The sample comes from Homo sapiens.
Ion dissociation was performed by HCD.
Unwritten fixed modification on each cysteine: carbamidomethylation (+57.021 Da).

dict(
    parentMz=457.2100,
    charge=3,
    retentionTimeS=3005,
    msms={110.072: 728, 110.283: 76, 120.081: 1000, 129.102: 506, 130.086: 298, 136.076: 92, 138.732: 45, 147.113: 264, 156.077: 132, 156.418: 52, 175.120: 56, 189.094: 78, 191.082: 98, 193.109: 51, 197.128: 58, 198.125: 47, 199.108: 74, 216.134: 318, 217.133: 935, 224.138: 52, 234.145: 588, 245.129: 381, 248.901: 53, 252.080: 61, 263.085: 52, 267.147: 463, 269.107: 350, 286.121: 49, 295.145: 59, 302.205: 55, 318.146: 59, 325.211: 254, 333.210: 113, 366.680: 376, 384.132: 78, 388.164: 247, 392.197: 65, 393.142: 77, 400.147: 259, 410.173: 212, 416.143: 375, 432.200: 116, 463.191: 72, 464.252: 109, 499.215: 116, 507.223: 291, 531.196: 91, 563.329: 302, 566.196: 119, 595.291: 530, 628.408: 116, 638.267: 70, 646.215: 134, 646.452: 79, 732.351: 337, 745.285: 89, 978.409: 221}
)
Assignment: PFFDMHMMVSK - near certain, 99%
Molecular formula: C62H92N14O15S3 | Error: +3.9 ppm | Intensity explained: 76% | Measured neutral mass: 1368.608 Da
Annotated peaks:
- immonium F, 120.08
- a2, 217.13
- immonium H, 110.07
- y2, 234.15
- y5, 595.29
- y1-H2O, 129.10
- internal FF-CO, 267.15
- b2, 245.13
- y6++, 366.68
- internal MH, 269.11
- y6, 732.35
- y2-H2O, 216.13
- y1-NH3, 130.09
- b4, 507.22
- y1, 147.11
- internal MHM, 400.15
- b6++, 388.16
- y8, 978.41
- internal FFD, 410.17
- y7++, 432.20
- internal HMMV, 499.22
- y3, 333.21
- y4, 464.25
- internal DMH, 384.13
- b5, 638.27
- b3, 392.20
- internal FF, 295.15
- internal MVS, 318.15
- internal MM, 263.09